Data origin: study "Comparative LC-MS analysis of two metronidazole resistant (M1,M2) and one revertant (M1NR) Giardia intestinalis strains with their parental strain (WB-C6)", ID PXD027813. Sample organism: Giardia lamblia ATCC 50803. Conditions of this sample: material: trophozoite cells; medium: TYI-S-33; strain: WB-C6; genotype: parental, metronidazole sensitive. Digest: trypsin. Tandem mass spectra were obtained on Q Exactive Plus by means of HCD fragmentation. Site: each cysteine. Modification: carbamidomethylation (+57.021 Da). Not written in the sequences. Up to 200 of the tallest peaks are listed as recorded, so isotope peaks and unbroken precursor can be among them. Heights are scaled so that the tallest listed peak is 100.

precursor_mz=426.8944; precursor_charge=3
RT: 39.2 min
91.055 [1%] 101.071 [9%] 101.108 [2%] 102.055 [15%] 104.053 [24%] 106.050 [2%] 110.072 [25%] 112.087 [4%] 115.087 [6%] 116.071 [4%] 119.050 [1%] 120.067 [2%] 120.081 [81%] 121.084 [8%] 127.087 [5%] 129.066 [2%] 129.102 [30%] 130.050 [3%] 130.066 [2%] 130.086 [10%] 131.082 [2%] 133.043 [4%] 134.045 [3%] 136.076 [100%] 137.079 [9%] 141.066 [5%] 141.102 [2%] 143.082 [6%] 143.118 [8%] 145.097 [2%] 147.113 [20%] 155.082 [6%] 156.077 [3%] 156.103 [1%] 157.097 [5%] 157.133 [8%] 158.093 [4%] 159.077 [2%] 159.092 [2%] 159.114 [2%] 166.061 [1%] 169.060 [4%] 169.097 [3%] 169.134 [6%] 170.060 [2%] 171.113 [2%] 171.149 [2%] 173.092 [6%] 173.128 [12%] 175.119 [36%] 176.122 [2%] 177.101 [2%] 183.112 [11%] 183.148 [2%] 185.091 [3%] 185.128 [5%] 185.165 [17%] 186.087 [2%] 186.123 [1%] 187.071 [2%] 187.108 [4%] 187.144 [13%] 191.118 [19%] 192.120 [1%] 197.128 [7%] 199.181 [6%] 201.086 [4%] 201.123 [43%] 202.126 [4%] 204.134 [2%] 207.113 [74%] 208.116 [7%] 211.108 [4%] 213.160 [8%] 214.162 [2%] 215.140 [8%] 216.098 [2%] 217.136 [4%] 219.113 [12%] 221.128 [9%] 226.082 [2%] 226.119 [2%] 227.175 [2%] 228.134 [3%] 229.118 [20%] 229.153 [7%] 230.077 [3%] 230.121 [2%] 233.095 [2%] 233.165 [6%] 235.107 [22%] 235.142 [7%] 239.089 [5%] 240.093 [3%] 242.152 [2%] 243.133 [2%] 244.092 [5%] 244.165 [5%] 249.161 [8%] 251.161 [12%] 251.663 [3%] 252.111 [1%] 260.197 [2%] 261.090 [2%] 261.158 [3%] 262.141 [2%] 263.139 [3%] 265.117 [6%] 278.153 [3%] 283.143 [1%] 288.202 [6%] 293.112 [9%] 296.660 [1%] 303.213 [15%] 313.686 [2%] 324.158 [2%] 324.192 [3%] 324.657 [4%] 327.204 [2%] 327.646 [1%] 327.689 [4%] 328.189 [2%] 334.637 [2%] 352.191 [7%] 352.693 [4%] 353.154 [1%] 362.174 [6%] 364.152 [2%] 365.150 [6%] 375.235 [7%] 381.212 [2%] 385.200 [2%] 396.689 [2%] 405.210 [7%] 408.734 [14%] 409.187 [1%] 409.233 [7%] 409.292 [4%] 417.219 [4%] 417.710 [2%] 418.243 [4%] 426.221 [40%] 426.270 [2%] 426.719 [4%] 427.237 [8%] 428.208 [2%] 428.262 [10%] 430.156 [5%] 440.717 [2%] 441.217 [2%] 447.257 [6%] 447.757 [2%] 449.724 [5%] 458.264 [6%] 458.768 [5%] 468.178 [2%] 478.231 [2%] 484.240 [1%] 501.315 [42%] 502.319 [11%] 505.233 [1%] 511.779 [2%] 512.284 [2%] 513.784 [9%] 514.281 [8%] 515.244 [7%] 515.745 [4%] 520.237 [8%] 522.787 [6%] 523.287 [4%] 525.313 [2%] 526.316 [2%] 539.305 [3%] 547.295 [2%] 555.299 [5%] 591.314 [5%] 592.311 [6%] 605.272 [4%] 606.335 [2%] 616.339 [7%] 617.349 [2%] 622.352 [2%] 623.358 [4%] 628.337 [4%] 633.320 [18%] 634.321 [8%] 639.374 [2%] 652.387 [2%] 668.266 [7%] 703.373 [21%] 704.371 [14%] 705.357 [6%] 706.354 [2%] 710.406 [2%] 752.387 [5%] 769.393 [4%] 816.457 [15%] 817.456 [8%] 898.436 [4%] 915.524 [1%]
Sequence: AYEVLSDPTKR
Estimated probability: 0.99
Theoretical neutral mass: 1277.6616 Da
Precursor mass error: -0.2 ppm
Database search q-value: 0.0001
Taxon: Giardia intestinalis
Measured neutral mass: 1277.661 Da
Assignments:
mz,ion
101.108,K immonium
102.055,E immonium
112.087,R-NH3 immonium
136.076,Y immonium
137.079,Y immonium iso1
158.093,y1-NH3
175.119,y1
176.122,y1 iso1
207.113,a2
208.116,a2 iso1
235.107,b2
242.152,y4-H2O^2
251.161,y4^2
251.663,y4^2 iso1
303.213,y2
327.204,internal-PTK
352.191,y6^2
352.693,y6^2 iso1
364.152,b3
408.734,y7^2
409.233,y7^2 iso1
458.264,y8^2
458.768,y8^2 iso1
501.315,y4
502.319,y4 iso1
513.784,y9-H2O^2
514.281,y9-H2O^2 iso1
522.787,y9^2
523.287,y9^2 iso1
616.339,y5
703.373,y6
704.371,y6 iso1
816.457,y7
817.456,y7 iso1
915.524,y8